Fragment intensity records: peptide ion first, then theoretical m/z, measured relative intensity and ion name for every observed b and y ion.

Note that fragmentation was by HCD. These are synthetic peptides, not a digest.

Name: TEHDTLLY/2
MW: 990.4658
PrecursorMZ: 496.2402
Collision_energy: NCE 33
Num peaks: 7
182.081 999 y1
295.165 150 y2
368.156 80 b3
483.183 160 b4
584.231 360 b5
697.315 509 b6
810.399 100 b7

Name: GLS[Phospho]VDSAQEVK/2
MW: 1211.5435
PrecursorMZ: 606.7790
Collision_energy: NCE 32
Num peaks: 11
147.113 210 y1
171.113 110 b2
246.181 140 y2
338.111 90 b3
375.224 80 y3
503.282 90 y4
574.320 140 y5
661.352 340 y6
776.378 999 y7
875.447 150 y8
1042.445 90 y9

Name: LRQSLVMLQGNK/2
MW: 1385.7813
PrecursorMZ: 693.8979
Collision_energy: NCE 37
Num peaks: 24
147.113 320 y1
261.156 340 y2
270.192 120 b2
318.177 480 y3
349.221 40 b6++
398.251 40 b3
414.742 40 b7++
446.236 120 y4
471.284 10 b8++
485.283 80 b4
559.320 130 y5
563.824 30 b10++
598.367 310 b5
690.360 130 y6
697.436 829 b6
789.429 50 y7
828.476 999 b7
902.513 20 y8
941.560 450 b8
989.545 30 y9
1069.619 300 b9
1117.603 20 y10
1126.640 150 b10
1240.683 120 b11

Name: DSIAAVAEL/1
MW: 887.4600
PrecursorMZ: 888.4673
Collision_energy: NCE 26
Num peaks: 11
261.145 70 y2
316.150 120 b3
332.182 60 y3
387.187 320 b4
431.250 80 y4
458.225 999 b5
502.287 70 y5
557.293 709 b6
573.324 40 y6
628.330 420 b7
757.373 200 b8

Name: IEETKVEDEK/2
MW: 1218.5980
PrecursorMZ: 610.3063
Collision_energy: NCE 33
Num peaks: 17
147.113 529 y1
243.134 689 b2
276.155 789 y2
372.177 130 b3
391.182 190 y3
424.722 100 y7++
489.243 200 y8++
520.225 320 y4
553.764 250 y9++
619.293 519 y5
700.388 160 b6
747.388 340 y6
848.436 629 y7
944.457 450 b8
977.479 999 y8
1073.500 130 b9
1106.521 420 y9